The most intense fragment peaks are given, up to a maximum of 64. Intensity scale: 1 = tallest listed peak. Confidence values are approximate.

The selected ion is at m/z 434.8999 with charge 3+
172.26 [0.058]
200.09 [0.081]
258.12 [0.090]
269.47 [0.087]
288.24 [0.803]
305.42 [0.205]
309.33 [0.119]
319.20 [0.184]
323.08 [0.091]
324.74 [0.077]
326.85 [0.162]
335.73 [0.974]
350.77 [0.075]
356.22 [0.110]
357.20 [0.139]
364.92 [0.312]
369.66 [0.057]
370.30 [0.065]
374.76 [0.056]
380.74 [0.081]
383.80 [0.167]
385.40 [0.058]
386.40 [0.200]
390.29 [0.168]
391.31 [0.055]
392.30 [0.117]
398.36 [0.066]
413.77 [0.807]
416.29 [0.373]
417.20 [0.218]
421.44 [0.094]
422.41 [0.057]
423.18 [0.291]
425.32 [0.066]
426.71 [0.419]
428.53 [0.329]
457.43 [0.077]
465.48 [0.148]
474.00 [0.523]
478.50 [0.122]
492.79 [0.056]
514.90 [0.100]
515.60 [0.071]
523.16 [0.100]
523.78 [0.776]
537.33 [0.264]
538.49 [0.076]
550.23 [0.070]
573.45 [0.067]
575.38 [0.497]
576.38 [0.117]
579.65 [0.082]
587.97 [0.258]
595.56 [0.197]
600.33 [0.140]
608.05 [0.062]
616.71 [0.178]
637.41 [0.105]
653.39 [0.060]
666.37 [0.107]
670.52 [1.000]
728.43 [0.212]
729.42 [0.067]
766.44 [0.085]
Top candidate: AGEVDKQPGFVR (prob. 0.99)
Calculated monoisotopic mass: 1301.6728 Da; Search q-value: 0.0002; Source protein: Antibiotic biosynthesis monooxygenase (BAE27_05600, A0A1E7YNW5); Neutral mass: 1301.678 Da; Order not shown by the fragments: P8-G9, F10-R12
Peaks accounted for: 421.44 is y(3)+, 575.38 is y(5)+, 288.24 is y(5)++, 416.29 is y(7)++, 474.00 is y(8)++, 523.78 is y(9)++, 587.97 is y(10)++, 616.71 is y(11)++, 258.12 is b(3)+, 357.20 is b(4)+, 600.33 is b(6)+, 728.43 is b(7)+, 364.92 is b(7)++, 576.38 is y(5)+ isotope, 729.42 is b(7)+ isotope

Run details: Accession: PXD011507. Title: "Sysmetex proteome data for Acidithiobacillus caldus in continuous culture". Sample from Acidithiobacillus caldus. The sample: strain: DSM 8584; genome: GCF_000175575.2; setting: axenic continuous culture, 38 °C; medium: Mackintosh basal salt medium with 5 mM potassium tetrathionate, pH 2.0. The protease here was trypsin. Acquisition details: instrument LTQ Orbitrap Elite, fragmentation CID. Fragment m/z values are accurate only to about 0.5.